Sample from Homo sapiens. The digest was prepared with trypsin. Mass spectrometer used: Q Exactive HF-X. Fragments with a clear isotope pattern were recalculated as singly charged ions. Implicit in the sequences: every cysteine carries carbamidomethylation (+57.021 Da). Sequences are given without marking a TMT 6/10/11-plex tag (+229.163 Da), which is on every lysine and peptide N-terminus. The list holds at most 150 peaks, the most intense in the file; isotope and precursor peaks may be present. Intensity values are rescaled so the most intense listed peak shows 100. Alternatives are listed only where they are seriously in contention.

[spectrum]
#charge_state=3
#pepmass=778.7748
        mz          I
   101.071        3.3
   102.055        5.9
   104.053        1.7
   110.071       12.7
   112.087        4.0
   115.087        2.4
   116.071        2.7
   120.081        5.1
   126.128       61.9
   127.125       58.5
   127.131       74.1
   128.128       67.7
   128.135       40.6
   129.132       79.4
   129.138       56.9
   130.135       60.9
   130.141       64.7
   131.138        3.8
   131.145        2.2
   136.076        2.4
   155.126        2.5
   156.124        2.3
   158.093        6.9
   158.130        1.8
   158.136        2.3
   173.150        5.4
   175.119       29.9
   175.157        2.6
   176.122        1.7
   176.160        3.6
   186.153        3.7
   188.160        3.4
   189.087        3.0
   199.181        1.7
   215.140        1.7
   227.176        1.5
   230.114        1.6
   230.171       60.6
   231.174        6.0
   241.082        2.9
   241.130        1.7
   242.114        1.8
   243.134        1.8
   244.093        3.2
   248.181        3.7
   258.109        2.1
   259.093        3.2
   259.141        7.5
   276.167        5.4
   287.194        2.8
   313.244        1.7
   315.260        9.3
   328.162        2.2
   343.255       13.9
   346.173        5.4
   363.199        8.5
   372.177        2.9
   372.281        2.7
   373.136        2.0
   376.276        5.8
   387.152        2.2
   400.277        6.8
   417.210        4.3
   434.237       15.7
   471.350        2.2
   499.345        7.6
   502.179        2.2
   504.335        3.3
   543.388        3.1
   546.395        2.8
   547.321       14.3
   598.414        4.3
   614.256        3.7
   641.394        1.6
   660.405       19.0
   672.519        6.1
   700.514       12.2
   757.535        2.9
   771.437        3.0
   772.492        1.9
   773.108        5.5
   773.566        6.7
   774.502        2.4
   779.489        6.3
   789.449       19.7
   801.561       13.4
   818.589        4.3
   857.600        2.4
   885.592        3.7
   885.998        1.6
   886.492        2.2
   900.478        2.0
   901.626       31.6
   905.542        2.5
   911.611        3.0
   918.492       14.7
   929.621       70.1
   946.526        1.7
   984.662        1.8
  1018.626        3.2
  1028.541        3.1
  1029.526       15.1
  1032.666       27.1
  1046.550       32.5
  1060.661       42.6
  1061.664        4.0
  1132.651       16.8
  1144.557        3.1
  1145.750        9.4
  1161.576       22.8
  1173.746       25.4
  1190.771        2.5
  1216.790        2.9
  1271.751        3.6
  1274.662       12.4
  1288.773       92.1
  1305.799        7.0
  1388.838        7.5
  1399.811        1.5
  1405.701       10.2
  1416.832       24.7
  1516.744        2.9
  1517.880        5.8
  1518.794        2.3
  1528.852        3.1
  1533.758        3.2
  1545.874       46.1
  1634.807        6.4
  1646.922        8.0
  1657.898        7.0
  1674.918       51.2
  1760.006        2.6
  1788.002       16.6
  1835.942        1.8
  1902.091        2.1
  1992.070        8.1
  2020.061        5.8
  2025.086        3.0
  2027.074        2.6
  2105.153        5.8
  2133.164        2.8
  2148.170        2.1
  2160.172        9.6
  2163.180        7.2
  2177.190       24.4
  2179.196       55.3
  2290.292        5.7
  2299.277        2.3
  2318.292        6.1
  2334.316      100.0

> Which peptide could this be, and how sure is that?
LKTQMLDQEELLASTR
Estimated probability: 99%
Competing matches: nothing close

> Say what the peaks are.
2334.316 (p), 1288.773 (b7), 129.132 (reporter ion), 127.131 (reporter ion), 929.621 (b4), 128.128 (reporter ion), 130.141 (reporter ion), 126.128 (reporter ion), 130.135 (reporter ion), 230.171 (cleaved tag), 127.125 (reporter ion), 129.138 (reporter ion), 1674.918 (b10), 1545.874 (b9), 1060.661 (b5), 128.135 (reporter ion), 1046.550 (y9), 901.626 (a4), 175.119 (y1), 1032.666 (a5), 1173.746 (b6), 1416.832 (b8), 1161.576 (y10), 789.449 (y7), 660.405 (y6), 1788.002 (b11), 434.237 (y4), 1029.526 (y9-NH3), 918.492 (y8), 547.321 (y5), 343.255 (b1), 801.561 (b3), 1274.662 (y11), 700.514 (b2), 1405.701 (y12), 1145.750 (a6), 315.260 (a1), 363.199 (y3), 1992.070 (y15), 1646.922 (a10), 1388.838 (a8), 259.141 (y2-NH3), 1657.898 (b10-NH3), 158.093 (y1-NH3), 773.566 (a3), 1634.807 (y14), 672.519 (a2), 231.174 (cleaved tag 13C), 102.055 (immonium E), 1517.880 (a9), 773.108 (p-NH3 3+), 276.167 (y2), 346.173 (y3-NH3), 417.210 (y4-NH3), 112.087 (immonium R-NH3), 1061.664 (b5 13C), 131.138 (reporter ion), 1271.751 (b7-NH3), 101.071 (immonium Q), 1533.758 (y13), 244.093 (int. DQ), 259.093 (int. EE), 1028.541 (y9-H2O), 1528.852 (b9-NH3), 1144.557 (y10-NH3), 911.611 (b4-H2O), 189.087 (int. ST), 771.437 (y7-H2O), 241.082 (int. EE-H2O), 372.177 (int. EEL), 1516.744 (y13-NH3), 1760.006 (a11), 502.179 (int. DQEE), 387.152 (int. QEE), 131.145 (reporter ion), 886.492 (b11-NH3 2+ 13C), 258.109 (int. QE), 900.478 (y8-H2O), 373.136 (int. DQE), 243.134 (int. EL), 176.122 (y1 13C), 104.053 (immonium M), 199.181 (int. LL-CO), 215.140 (int. EL-CO), 885.998 (b11-NH3 2+), 230.114 (int. TQ), 1399.811 (b8-NH3), 227.176 (int. LL)

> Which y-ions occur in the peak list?
y1, y2, y3, y4, y5, y6, y7, y8, y9, y10, y11, y12, y13, y14 and y15.

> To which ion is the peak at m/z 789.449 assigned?
The ion y7 accounts for m/z 789.449: the last 7 residues (ELLASTR), charge 1+.